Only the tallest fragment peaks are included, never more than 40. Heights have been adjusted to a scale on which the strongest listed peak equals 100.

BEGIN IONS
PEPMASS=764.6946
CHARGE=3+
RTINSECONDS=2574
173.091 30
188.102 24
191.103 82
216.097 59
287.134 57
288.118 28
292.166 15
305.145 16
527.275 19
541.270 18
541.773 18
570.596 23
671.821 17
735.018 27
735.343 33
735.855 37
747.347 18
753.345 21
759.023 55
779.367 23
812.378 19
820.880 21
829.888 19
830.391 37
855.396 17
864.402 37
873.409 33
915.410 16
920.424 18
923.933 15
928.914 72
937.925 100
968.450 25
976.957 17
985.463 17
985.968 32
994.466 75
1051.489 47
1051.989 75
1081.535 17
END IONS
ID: YKDSLHSHLSSSQSTSELNTA (prob. 99%)
Chemical formula: C95H150N28O38 | Monoisotopic mass: 2291.0666 Da | Precursor error: -2.0 ppm | Share of listed intensity explained: 84% | Bonds covered: 11 of 20 | Order taken from the database: Y1-K2, D3-H8, T20-A21
Peak labels: 173.091 -> y2-H2O; 188.102 -> int. SQ-CO; 191.103 -> y2; 216.097 -> int. SQ; 287.134 -> y3-H2O; 288.118 -> y3-NH3; 292.166 -> b2; 305.145 -> y3; 541.270 -> b9++; 541.773 -> b9++ M+1; 671.821 -> b12++; 735.343 -> y7; 735.855 -> b13++; 759.023 -> parent-NH3+++; 779.367 -> b14++; 820.880 -> b15-H2O++; 829.888 -> b15++; 830.391 -> b15++ M+1; 864.402 -> b16-H2O++; 873.409 -> b16++; 928.914 -> b17-H2O++; 937.925 -> b17++; 968.450 -> b8; 985.463 -> b18-H2O++; 985.968 -> b18-NH3++; 994.466 -> b18++; 1051.489 -> b19++; 1051.989 -> b19++ M+1; 1081.535 -> b9

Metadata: Sample source (organism): Cricetulus griseus. Recorded for this sample: strain: CHO-K1 (monoclonal antibody producing); material: cells; medium: SFM-II; treatment: 37 °C (no shift). Enzymatic digestion was performed using trypsin. Instrument and fragmentation method: Orbitrap Eclipse, HCD.